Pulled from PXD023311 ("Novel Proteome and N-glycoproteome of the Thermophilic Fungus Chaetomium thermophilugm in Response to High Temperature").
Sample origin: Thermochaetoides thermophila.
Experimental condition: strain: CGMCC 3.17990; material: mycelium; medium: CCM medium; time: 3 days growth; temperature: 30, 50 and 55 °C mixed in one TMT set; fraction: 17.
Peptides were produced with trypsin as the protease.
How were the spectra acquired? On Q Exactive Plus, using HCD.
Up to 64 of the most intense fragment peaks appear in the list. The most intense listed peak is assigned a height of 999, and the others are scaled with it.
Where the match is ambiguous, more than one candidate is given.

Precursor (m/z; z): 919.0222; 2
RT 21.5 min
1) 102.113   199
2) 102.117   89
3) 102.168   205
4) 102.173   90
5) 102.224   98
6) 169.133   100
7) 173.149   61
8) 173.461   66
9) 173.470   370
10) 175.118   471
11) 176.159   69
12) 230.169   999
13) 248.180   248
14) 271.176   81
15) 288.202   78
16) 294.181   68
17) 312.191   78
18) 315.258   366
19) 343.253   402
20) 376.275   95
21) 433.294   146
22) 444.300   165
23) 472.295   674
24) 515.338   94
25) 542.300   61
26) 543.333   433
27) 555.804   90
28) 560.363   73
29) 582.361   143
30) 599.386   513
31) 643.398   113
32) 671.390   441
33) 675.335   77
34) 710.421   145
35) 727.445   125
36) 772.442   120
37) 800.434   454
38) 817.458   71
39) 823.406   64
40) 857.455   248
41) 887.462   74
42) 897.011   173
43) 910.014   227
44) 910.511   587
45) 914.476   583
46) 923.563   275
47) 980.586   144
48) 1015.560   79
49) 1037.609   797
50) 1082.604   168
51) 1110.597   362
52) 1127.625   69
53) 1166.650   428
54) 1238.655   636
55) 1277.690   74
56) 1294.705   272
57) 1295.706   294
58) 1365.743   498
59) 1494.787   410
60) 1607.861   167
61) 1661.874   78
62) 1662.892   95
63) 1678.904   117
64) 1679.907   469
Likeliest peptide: (+229.16)-LEAQEGGPVQPTLIR - 99%
Chemical formula: C78[13C]4H138N21[15N]O25
Calculated monoisotopic mass: 1836.0308 Da
Mass error: -0.5 ppm
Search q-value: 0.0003
From protein: Holocytochrome c-type synthase (CTHT_0046440, G0S9M6)
Measured neutral mass: 1836.030 Da
Ions assigned:
1) 102.113   199 = n/a
2) 102.117   89 = n/a
3) 102.168   205 = n/a
4) 102.173   90 = n/a
5) 102.224   98 = n/a
6) 169.133   100 = n/a
7) 173.149   61 = n/a
8) 173.461   66 = n/a
9) 173.470   370 = n/a
10) 175.118   471 = y1
11) 176.159   69 = n/a
12) 230.169   999 = whole tag
13) 248.180   248 = n/a
14) 271.176   81 = y2-NH3
15) 288.202   78 = y2
16) 294.181   68 = int PTL-H2O
17) 312.191   78 = int PTL
18) 315.258   366 = a1
19) 343.253   402 = b1
20) 376.275   95 = n/a
21) 433.294   146 = n/a
22) 444.300   165 = a2
23) 472.295   674 = b2
24) 515.338   94 = a3
25) 542.300   61 = n/a
26) 543.333   433 = b3
27) 555.804   90 = n/a
28) 560.363   73 = n/a
29) 582.361   143 = y5-NH3
30) 599.386   513 = y5
31) 643.398   113 = a4
32) 671.390   441 = b4
33) 675.335   77 = n/a
34) 710.421   145 = y6-NH3
35) 727.445   125 = y6
36) 772.442   120 = a5
37) 800.434   454 = b5
38) 817.458   71 = n/a
39) 823.406   64 = n/a
40) 857.455   248 = b6
41) 887.462   74 = n/a
42) 897.011   173 = n/a
43) 910.014   227 = prec-H2O++
44) 910.511   587 = prec-NH3++
45) 914.476   583 = b7
46) 923.563   275 = y8
47) 980.586   144 = y9
48) 1015.560   79 = n/a
49) 1037.609   797 = y10
50) 1082.604   168 = a9
51) 1110.597   362 = b9
52) 1127.625   69 = n/a
53) 1166.650   428 = y11
54) 1238.655   636 = b10
55) 1277.690   74 = y12-NH3
56) 1294.705   272 = y12
57) 1295.706   294 = y12 M+1
58) 1365.743   498 = y13
59) 1494.787   410 = y14
60) 1607.861   167 = n/a
61) 1661.874   78 = n/a
62) 1662.892   95 = n/a
63) 1678.904   117 = n/a
64) 1679.907   469 = n/a